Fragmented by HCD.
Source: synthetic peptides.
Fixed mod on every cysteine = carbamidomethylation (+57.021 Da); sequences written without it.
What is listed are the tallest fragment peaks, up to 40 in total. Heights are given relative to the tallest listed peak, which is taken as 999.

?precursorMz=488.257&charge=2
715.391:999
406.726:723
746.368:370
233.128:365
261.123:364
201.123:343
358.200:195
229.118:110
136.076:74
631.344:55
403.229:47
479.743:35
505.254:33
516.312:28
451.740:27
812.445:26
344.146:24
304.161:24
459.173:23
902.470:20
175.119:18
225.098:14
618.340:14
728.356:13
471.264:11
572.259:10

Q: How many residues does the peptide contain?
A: Number of residues: 8.

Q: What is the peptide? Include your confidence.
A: YPPICLGR, 99%

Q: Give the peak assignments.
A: y6 = 715.391, y7++ = 406.726, a2 = 233.128, b2 = 261.123, y6++ = 358.200, Y immonium = 136.076, precursor-NH3++ = 479.743, y4 = 505.254, y7 = 812.445, y1 = 175.119, y5 = 618.340, b4 = 471.264

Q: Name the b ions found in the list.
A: b2 and b4.

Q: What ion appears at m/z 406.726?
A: The peak at m/z 406.726 is y7++: the last 7 residues (PPICLGR), charge 2+.